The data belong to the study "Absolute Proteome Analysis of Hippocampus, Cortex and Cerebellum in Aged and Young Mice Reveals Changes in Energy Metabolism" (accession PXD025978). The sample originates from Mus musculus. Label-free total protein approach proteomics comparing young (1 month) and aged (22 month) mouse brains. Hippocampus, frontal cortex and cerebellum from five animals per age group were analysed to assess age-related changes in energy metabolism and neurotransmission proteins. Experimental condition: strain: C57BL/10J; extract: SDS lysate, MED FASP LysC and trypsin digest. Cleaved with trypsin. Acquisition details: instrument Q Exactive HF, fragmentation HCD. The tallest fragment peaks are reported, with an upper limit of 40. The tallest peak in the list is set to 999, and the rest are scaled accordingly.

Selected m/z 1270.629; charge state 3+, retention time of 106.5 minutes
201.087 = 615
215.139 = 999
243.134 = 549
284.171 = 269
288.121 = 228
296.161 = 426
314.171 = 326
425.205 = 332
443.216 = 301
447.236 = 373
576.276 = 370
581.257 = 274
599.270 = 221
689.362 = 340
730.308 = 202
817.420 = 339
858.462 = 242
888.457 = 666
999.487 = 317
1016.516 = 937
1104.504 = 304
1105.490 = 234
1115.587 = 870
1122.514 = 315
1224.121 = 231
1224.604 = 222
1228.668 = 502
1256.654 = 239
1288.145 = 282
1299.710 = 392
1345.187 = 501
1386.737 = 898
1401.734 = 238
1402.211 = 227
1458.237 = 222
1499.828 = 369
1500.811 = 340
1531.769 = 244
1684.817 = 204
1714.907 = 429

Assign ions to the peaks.
y2+ +HK 284.17; y3+ +Y 447.24; y4+ +E 576.28; y5+ +L 689.36; y6+ +Q 817.42; y7+ +A 888.46; y8+ +Q 1016.52; y9+ +V 1115.59; y10+ +L 1228.67; y11+ +A 1299.71; y12+ +S 1386.74; y13+ +L 1499.83; y15+ +SQ 1714.91; y22++ 1288.15; y25++ +NLL 1458.24; y26++ +F 1531.77; b2+ +EI 243.13; b3+ +A 314.17; b4+ +E 443.22; b10+ 1122.51; y8-NH3+ 999.49; b3-H2O+ 296.16; b4-H2O+ 425.21; b6-H2O+ 599.27; b7-H2O+ 730.31; b10-H2O+ 1104.50; b10-NH3+ 1105.49; a2+ 215.14; int AE 201.09; int AES 288.12

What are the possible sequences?
EIAESSMFNLLEM(ox)DIEQVSQLSALVQAQLEYHK
Conf.: 99%

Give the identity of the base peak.
The signal at m/z 215.139 is annotated a2+: the first 2 residues (EI), charge 1+, minus CO.

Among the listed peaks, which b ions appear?
b2, b3, b4 and b10.

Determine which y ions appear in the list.
y2, y3, y4, y5, y6, y7, y8, y9, y10, y11, y12, y13, y15, y22, y25 and y26.